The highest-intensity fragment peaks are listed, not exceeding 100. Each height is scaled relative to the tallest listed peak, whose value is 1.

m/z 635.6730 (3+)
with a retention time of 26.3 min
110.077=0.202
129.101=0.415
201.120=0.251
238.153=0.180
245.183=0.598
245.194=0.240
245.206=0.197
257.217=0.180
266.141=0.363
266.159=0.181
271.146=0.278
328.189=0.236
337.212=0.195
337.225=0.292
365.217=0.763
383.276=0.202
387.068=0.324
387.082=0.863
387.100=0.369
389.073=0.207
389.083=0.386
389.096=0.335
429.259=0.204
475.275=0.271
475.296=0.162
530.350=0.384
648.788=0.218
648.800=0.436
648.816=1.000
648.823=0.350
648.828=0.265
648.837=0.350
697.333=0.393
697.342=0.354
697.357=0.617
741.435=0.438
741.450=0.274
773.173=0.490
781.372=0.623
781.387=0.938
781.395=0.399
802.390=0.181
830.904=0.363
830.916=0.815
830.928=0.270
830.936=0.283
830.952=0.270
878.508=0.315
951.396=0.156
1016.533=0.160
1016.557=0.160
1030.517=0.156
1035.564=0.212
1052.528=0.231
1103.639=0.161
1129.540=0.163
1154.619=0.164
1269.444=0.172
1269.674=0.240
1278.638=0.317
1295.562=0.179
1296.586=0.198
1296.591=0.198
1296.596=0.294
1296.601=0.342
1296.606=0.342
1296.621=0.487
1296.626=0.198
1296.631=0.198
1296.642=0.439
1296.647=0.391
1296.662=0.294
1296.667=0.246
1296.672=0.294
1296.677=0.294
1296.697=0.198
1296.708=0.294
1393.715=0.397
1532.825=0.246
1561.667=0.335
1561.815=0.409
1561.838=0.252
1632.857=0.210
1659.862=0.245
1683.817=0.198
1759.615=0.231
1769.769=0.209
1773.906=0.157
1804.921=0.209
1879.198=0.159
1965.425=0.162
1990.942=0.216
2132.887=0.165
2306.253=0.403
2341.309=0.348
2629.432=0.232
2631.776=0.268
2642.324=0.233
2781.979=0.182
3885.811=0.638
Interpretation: RIIFPNHACEDPPAVLL
Posterior probability: 99%
Modified residues: none
Molecular formula: C87H137N23O23S
Theoretical neutral mass: 1903.9978 Da
Mass error: -0.4 ppm
Bond coverage: 12 of 16
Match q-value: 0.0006
Protein match: Low-density lipoprotein receptor-related protein 10 (LRP10, Q7Z4F1)
Position in protein: 20-36
Species: Homo sapiens
Residues whose order the peaks leave open: R1-I3, E10-D11, P13-A14
Interpreted peaks:
245.183,y2
365.217,int PPAV
383.276,b3
475.275,b8++
530.350,b4
648.816,b11++
697.342,b12++
741.435,b6
781.387,b14++
830.916,b15++
878.508,b7
1035.564,b9-NH3
1052.528,b9
1278.638,y12
1296.621,b11
1393.715,b12
1561.815,b14
1773.906,b16

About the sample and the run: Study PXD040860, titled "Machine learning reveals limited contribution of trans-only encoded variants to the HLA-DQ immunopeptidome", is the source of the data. Sample source (organism): Homo sapiens. Recorded for this sample: run type: fraction series; strain: IHW09060; material: HLA-homozygous B lymphoblastoid cells; medium: RPMI with 15% fetal bovine serum and sodium pyruvate; extract: HLA-DQ-bound peptides (SPVL3 antibody affinity eluate); fraction: RP-HPLC fraction 24. The samples were not digested with a protease. Data acquired on TripleTOF 5600.